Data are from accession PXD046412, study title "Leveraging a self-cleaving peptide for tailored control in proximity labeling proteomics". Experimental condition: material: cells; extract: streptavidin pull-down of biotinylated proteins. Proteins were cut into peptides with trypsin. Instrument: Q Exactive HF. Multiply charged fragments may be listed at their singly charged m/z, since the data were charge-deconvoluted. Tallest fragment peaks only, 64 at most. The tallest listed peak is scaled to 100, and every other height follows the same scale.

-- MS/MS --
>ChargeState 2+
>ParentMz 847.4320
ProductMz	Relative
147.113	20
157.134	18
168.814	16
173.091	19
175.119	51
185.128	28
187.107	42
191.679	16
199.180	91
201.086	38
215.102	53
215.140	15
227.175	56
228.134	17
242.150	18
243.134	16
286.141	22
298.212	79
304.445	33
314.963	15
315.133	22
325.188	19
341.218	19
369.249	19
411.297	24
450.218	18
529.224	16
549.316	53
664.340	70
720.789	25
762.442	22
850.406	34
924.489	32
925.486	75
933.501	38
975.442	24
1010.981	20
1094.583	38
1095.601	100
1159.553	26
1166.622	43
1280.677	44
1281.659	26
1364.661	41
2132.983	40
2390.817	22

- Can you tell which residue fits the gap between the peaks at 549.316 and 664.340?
  The peaks are 115.024 apart, matching aspartate (D) with residue mass 115.027.

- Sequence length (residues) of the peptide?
  Its length is 15 residues.

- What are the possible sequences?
  DVAENAGLFIDFVQR
P(correct): 99%

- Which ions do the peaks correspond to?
  175.119 is y1, 187.107 is a2, 215.102 is b2, 242.150 is internal-AGL, 286.141 is b3, 529.224 is b5, 549.316 is y4, 664.340 is y5, 924.489 is y7, 1094.583 is y9